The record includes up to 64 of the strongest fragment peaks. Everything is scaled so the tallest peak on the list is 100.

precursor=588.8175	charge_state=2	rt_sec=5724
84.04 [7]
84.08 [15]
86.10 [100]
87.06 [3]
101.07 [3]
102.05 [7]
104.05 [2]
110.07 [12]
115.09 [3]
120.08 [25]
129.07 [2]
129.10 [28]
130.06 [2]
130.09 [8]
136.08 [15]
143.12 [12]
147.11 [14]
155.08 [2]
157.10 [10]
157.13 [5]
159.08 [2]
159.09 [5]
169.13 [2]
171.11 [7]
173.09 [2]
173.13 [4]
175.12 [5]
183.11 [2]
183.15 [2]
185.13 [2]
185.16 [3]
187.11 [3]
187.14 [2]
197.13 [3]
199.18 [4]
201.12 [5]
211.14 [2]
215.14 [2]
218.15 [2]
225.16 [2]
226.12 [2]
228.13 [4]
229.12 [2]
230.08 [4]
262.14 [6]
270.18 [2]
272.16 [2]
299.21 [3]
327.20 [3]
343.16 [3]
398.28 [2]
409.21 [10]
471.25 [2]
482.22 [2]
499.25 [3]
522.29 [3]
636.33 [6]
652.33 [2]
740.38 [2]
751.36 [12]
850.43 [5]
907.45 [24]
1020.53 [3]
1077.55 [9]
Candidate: VGLGVDNIFDK (firm)
Molecular formula: C53H85N13O17 | Error: +1.5 ppm | Matched intensity: 71% | Backbone bonds with an ion: 10 of 10 | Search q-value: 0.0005 | Observed mass: 1175.620 Da
Marked peaks:
86.10,immonium L/I
129.10,a2
120.08,immonium F
907.45,y8
84.08,immonium K-17
147.11,y1
751.36,y6
143.12,internal GL-28
157.10,b2
409.21,y3
1077.55,y10
130.09,y1-17
171.11,internal GL
636.33,y5
262.14,y2
850.43,y7
228.13,internal NI
230.08,internal DN
327.20,b4
1020.53,y9
299.21,a4
343.16,internal DNI
522.29,y4
87.06,immonium N
270.18,b3

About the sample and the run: Enzyme: trypsin. Mass spectrometer Q Exactive Plus, fragmentation HCD.